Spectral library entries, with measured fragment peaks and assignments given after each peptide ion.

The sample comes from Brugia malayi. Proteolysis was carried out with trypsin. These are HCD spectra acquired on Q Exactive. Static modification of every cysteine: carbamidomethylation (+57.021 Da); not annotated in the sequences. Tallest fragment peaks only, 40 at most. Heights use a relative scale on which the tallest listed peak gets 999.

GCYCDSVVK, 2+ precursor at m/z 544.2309
- [101.071,633]
- [110.071,401]
- [120.081,134]
- [127.086,147]
- [129.102,523] "y1-H2O"
- [130.086,372] "y1-NH3"
- [132.102,122]
- [133.043,166] "immonium C(cam)"
- [136.075,999] "immonium Y"
- [141.102,179]
- [147.112,471] "y1"
- [157.133,266]
- [158.092,139]
- [169.133,204]
- [175.118,173]
- [181.097,226]
- [185.128,306]
- [186.123,477]
- [190.064,243] "a2"
- [200.103,121]
- [201.032,339]
- [214.118,183]
- [218.058,485] "b2"
- [246.180,162] "y2"
- [276.064,193]
- [313.185,187]
- [324.100,162]
- [331.197,116]
- [342.176,197]
- [345.086,270] "internal CDS-H2O"
- [363.095,227] "internal CDS"
- [413.213,158]
- [432.279,113] "y4"
- [463.225,262]
- [547.308,119] "y5"
- [592.267,224]
- [691.334,124]
- [707.336,387] "y6"
- [788.386,420]
- [870.400,831] "y7"
Confidence: 99%

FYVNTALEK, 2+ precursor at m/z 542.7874
- [101.071,27]
- [102.055,35] "immonium E"
- [103.054,56]
- [110.071,53]
- [120.081,999] "immonium F"
- [129.102,81] "y1-H2O"
- [130.086,48] "y1-NH3"
- [136.076,375] "immonium Y"
- [141.102,25]
- [147.113,51] "y1"
- [169.097,27]
- [175.119,42]
- [197.128,25]
- [198.087,29] "internal NT-H2O"
- [199.180,149]
- [203.102,275]
- [215.139,42]
- [216.097,54] "internal NT"
- [226.082,22]
- [227.175,130]
- [233.164,171]
- [249.123,34]
- [258.144,39] "y2-H2O"
- [261.159,46]
- [276.155,26] "y2"
- [283.143,201] "a2"
- [287.134,23] "internal NTA"
- [297.155,30]
- [311.138,69] "b2"
- [316.186,32]
- [419.224,26]
- [422.249,49]
- [548.266,36]
- [675.365,54] "y6"
- [677.308,44]
- [774.434,158] "y7"
- [822.374,39]
- [823.375,49]
- [824.377,138]
- [937.501,31] "y8"
Confidence: 99%

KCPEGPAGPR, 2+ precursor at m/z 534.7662
- [101.071,110]
- [102.055,92] "immonium E"
- [110.071,137]
- [115.087,83]
- [127.087,123]
- [129.102,999]
- [130.086,200]
- [133.043,173] "immonium C(cam)"
- [136.075,106]
- [143.118,80]
- [147.076,137]
- [147.112,276]
- [155.081,99]
- [158.092,79] "y1-NH3"
- [165.102,72]
- [173.128,74]
- [175.119,165] "y1"
- [179.048,68]
- [181.097,64]
- [199.107,70]
- [199.180,144]
- [201.123,126]
- [226.118,62] "internal GPA"
- [227.175,91]
- [240.134,76]
- [255.144,112] "y2-NH3"
- [258.144,207]
- [271.122,96] "b2-H2O"
- [272.105,82] "b2-NH3"
- [276.155,134]
- [289.132,134] "b2"
- [301.150,123]
- [312.166,77] "y3-NH3"
- [428.285,84]
- [445.253,106]
- [470.718,75] "y9++"
- [554.303,237] "y6"
- [683.344,70] "y7"
- [780.398,609] "y8"
- [940.428,83] "y9"
Confidence: 99%